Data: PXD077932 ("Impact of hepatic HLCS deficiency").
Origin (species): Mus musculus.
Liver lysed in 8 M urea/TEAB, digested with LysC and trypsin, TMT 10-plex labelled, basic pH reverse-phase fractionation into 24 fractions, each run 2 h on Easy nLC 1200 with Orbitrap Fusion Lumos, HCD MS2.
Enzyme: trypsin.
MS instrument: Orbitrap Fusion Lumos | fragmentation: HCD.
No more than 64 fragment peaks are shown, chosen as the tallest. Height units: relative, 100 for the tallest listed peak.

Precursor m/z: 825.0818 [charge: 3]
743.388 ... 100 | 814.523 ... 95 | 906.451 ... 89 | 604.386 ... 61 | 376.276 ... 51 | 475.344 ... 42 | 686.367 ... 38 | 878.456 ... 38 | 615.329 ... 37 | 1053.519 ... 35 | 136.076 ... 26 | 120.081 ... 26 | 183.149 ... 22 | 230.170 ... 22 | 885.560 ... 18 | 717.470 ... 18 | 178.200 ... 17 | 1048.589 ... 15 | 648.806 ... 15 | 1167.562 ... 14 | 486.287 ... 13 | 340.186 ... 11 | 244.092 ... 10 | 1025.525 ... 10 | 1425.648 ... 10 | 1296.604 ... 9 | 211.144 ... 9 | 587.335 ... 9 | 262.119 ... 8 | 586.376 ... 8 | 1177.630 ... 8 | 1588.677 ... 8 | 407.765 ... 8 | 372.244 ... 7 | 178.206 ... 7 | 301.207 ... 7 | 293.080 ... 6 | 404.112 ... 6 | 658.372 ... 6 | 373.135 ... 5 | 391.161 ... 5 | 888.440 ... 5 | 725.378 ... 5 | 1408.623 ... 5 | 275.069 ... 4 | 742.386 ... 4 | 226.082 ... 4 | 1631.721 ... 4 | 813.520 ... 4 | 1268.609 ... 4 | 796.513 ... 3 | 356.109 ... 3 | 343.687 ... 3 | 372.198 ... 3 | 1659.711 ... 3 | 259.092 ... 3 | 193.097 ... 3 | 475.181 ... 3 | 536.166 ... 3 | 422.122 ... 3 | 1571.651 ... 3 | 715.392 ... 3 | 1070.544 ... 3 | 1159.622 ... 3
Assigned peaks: y1 (376.276), y2 (475.344), y3 (604.386), y4 (717.470), y5 (814.523), y5^2 (407.765), y6 (885.560), y7 (1048.589), y8 (1177.630), b1 (301.207), b2 (372.244), b3 (486.287), b4 (615.329), b5 (686.367), b6 (743.388), b7 (906.451), b8 (1053.519), b9 (1167.562), b10 (1296.604), b11 (1425.648), b12 (1588.677), b13 (1659.711), y3-H2O (586.376), y5-H2O (796.513), y8-H2O (1159.622), b6-H2O (725.378), b7-H2O (888.440), b11-NH3 (1408.623), b12-NH3 (1571.651), a4 (587.335), a5 (658.372), a6 (715.392), a7 (878.456), a8 (1025.525), a10 (1268.609), a13 (1631.721), internal PI-CO (183.149), internal PI (211.144), internal NE-H2O (226.082), internal NE (244.092), internal EE (259.092), internal FN (262.119), internal EM[Dioxidation]-H2O (275.069), internal EM[Dioxidation] (293.080), internal PIE (340.186), internal NEE (373.135), internal FNE (391.161), internal EEM[Dioxidation]-H2O (404.112), internal EEM[Dioxidation] (422.122), internal NEEM[Dioxidation] (536.166), imm. F (120.081), imm. Y (136.076), whole tag (230.170)
Peptide call: [TMT6plex]-AANEAGYFNEEM[Dioxidation]APIEVK[TMT6plex]
Estimated confidence: 90%
Mass error: -0.5 ppm | Intensity explained: 94% | Bonds covered: 17 of 17 | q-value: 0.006 | Protein match: 3-ketoacyl-CoA thiolase, mitochondrial (Acaa2, Q8BWT1) | Residues: 192-209 | Taxon: Mus musculus | Neutral mass: 2472.224 Da